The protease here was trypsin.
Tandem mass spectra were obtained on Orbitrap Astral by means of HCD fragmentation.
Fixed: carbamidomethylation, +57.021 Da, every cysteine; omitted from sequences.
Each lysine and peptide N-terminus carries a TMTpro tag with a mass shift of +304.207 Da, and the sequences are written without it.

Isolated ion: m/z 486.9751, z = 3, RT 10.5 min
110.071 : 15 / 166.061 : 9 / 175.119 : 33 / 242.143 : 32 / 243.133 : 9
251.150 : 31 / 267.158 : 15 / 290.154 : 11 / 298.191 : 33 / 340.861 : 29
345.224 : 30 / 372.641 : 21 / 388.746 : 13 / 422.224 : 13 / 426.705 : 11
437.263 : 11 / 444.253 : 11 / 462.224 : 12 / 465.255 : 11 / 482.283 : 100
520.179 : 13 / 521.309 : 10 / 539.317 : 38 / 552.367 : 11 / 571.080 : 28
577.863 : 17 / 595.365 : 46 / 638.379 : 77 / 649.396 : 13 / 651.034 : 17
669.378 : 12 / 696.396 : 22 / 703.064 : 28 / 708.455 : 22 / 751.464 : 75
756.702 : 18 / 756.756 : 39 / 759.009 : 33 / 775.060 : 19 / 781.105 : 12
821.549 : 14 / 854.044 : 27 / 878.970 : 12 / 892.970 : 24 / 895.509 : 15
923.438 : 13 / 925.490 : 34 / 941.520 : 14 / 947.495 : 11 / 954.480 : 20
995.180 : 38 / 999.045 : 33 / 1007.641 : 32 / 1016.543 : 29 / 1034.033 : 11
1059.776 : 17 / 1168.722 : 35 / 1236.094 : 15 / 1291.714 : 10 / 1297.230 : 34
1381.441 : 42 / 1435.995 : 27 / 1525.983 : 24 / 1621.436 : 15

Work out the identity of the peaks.
175.119: y1, 345.224: y3, 482.283: y4, 595.365: y5, 298.191: y5++, 708.455: y6, 821.549: y7, 1007.641: y9, 539.317: b2, 638.379: b3, 751.464: b4, 465.255: y4-NH3, 521.309: b2-H2O, 110.071: H immonium

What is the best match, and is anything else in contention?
{"FSVLLLHGIR": "99%"}

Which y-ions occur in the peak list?
y1, y3, y4, y5, y6, y7 and y9.

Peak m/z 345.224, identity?
m/z 345.224 is assigned as y3, that is, the last 3 residues (GIR), charge 1+.

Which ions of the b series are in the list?
b2, b3 and b4.

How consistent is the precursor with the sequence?
Since the calculated m/z is 486.9754, the error works out to -0.6 ppm.